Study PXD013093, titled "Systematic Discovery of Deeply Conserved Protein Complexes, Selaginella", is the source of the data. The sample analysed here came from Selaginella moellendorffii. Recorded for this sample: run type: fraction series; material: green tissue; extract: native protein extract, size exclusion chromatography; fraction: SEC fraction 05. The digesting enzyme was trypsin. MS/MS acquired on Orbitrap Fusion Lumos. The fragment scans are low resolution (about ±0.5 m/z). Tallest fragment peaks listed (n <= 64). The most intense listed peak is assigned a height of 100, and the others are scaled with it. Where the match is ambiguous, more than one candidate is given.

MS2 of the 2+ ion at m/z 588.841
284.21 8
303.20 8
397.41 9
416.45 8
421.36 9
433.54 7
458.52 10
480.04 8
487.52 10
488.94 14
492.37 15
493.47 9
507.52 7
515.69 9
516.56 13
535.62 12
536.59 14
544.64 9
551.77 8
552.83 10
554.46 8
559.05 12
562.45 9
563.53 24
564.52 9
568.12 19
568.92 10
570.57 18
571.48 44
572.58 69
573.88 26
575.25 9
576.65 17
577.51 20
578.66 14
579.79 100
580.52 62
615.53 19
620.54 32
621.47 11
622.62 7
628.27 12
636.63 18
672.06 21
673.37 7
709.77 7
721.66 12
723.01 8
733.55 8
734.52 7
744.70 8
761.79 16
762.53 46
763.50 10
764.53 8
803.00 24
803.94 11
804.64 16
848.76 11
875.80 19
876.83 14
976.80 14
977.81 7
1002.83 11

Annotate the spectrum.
{"y2": 303.20, "y3": 416.45, "y4": 487.52, "y5": 615.53, "y6": 762.53, "y7": 875.80, "y8": 976.80, "y8 2+": 488.94, "b5": 562.45, "b7": 761.79, "b9": 1002.83, "y8-H2O 2+": 480.04, "b3-H2O": 284.21, "b4-H2O": 397.41, "a7": 733.55, "precursor-H2O 2+": 579.79, "y6 13C": 763.50, "y8 13C": 977.81}

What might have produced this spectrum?
SLTIFQAIQR
Match confidence: almost certain

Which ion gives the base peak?
m/z 579.79 is precursor-H2O 2+: the whole peptide after loss of water.

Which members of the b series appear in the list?
b5, b7 and b9.

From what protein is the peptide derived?
HECT-type E3 ubiquitin transferase (UPL3-1, D8RSC7), residues 1150 to 1159; the same sequence is also encoded elsewhere (other genes: 1).

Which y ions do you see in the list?
y2, y3, y4, y5, y6, y7 and y8.